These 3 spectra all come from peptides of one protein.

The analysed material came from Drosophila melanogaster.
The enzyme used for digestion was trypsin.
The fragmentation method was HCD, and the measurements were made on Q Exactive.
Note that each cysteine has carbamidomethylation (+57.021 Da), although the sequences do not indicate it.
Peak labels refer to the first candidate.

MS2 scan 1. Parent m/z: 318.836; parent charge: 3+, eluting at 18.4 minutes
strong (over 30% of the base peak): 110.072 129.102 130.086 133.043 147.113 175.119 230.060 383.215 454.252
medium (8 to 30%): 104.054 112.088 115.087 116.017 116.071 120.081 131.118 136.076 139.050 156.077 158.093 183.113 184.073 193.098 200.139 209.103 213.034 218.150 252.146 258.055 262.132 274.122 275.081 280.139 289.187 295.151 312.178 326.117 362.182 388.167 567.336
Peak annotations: 175.12 y1 +R; 312.18 y2 +H; 383.22 y3 +A; 454.25 y4 +A; 567.34 y5 +L; 274.12 b2 +IC; 388.17 b3 +N; 158.09 y1-NH3; 295.15 y2-NH3; 209.10 internal-AH; 275.08 internal-CN; 280.14 internal-AAH; 110.07 H immonium; 112.09 R-NH3 immonium; 133.04 C(cam) immonium
Top candidate: ICNLAAHR
Confidence in the match: very high

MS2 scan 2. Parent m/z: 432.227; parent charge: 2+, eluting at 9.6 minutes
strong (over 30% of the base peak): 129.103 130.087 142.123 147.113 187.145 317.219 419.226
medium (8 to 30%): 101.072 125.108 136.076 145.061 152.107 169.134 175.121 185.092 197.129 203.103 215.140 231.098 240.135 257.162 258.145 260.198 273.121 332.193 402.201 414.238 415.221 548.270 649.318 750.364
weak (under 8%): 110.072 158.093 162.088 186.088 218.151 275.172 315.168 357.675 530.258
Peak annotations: 147.11 y1 +K; 275.17 y2 +Q; 332.19 y3 +G; 419.23 y4 +S; 548.27 y5 +E; 649.32 y6 +T; 750.36 y7 +T; 215.14 b2 +LT; 129.10 y1-H2O; 130.09 y1-NH3; 257.16 y2-H2O; 258.15 y2-NH3; 315.17 y3-NH3; 402.20 y4-NH3; 530.26 y5-H2O; 197.13 b2-H2O; 187.15 a2; 145.06 internal-SG; 158.09 internal-GQ-CO; 185.09 internal-TT-H2O; 186.09 internal-GQ; 203.10 internal-TT; 231.10 internal-TE; 273.12 internal-SGQ; 101.07 Q immonium
Top candidate: LTTESGQK
Confidence in the match: very high

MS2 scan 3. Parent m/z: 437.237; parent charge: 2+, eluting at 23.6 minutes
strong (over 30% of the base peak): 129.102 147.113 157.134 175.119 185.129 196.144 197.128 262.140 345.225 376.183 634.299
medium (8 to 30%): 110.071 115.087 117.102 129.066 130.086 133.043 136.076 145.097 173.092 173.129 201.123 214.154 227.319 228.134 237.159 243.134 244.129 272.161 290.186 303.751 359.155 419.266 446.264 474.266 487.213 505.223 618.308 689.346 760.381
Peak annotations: 147.11 y1 +K; 262.14 y2 +D; 376.18 y3 +N; 505.22 y4 +E; 618.31 y5 +L; 689.35 y6 +A; 760.38 y7 +A; 185.13 b2 +LA; 129.10 y1-H2O; 130.09 y1-NH3; 244.13 y2-H2O; 359.16 y3-NH3; 487.21 y4-H2O; 157.13 a2; 243.13 internal-LE
Top candidate: LAALENDK
Confidence in the match: very high

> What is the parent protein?
Spectrin alpha chain (alpha-Spec, P13395).